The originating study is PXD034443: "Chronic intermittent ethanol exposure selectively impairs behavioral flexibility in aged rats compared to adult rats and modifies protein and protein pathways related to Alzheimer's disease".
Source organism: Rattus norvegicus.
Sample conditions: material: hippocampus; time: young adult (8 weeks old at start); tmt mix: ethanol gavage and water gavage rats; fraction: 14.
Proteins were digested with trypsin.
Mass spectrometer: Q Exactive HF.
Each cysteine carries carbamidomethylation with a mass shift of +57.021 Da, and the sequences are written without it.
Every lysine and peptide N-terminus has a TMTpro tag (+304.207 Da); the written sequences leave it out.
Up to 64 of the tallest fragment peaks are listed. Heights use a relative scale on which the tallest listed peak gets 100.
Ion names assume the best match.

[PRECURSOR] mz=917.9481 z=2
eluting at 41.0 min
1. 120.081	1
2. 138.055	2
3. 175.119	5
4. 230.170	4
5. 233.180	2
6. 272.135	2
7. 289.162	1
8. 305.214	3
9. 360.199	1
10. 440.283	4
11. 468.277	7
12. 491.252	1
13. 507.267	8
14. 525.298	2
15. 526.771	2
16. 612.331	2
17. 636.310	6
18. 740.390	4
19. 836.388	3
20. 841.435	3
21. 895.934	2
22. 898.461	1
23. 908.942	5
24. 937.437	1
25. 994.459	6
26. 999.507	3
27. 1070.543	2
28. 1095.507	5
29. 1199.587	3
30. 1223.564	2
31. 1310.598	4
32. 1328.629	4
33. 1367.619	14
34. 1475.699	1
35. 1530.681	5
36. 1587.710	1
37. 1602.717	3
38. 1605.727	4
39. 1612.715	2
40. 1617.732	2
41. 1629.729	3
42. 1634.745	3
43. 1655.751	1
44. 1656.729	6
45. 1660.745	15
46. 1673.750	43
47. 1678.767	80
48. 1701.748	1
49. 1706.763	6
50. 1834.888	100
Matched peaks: 120.08 imm F; 175.12 y1; 272.14 y2-NH3; 289.16 y2; 305.21 cleaved tag; 360.20 y3; 440.28 a1; 468.28 b1; 507.27 y4; 525.30 b2; 612.33 b3; 636.31 y5; 740.39 b4; 836.39 y7; 841.44 b5; 898.46 b6; 908.94 precursor-H2O++; 937.44 y8; 994.46 y9; 999.51 b7; 1070.54 b8; 1095.51 y10; 1199.59 b9; 1223.56 y11; 1310.60 y12; 1328.63 b10; 1367.62 y13; 1475.70 b11; 1834.89 precursor
Potential peptides:
  YGSQTGTAEEFANR	0.99
Mods: only the fixed ones; Monoisotopic mass: 1833.8818 Da; Precursor error: -0.1 ppm; Matched intensity: 52%; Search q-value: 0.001; From protein: NADPH--cytochrome P450 reductase (Por, P00388); Taxon: Rattus norvegicus; Measured neutral mass: 1833.882 Da; Specificity: one end was not made by the enzyme